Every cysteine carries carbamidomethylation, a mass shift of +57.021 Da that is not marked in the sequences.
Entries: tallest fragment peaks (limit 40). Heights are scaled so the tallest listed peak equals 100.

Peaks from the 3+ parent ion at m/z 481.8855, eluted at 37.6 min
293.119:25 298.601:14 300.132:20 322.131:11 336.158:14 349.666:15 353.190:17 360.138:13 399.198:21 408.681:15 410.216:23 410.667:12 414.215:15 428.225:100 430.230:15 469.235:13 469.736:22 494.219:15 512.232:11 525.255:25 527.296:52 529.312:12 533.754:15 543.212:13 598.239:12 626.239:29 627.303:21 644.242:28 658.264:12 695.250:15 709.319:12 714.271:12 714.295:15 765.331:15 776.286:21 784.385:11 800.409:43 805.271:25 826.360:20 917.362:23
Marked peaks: 428.225 [y4], 527.296 [y5], 800.409 [y7], 626.239 [b4-H2O], 644.242 [b4], 525.255 [y9-NH3²⁺], 410.216 [y4-H2O], 917.362 [b6], 533.754 [y9²⁺], 469.235 [y8²⁺], 360.138 [b2-H2O]
Proposed peptide: [Formyl]-YWEHCLVSGHK
Estimated confidence: 0.85
Alternatives: none
Elemental formula: C65H90N18O18S | Monoisotopic mass: 1442.6401 Da | Share of listed intensity explained: 44% | Backbone bonds with an ion: 5 of 10 | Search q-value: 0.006

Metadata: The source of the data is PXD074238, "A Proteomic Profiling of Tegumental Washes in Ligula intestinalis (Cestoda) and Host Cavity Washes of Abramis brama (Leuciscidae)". Sample details: extract: PBS wash with protease inhibitors. Enzyme: trypsin. The instrument in this experiment was timsTOF Pro.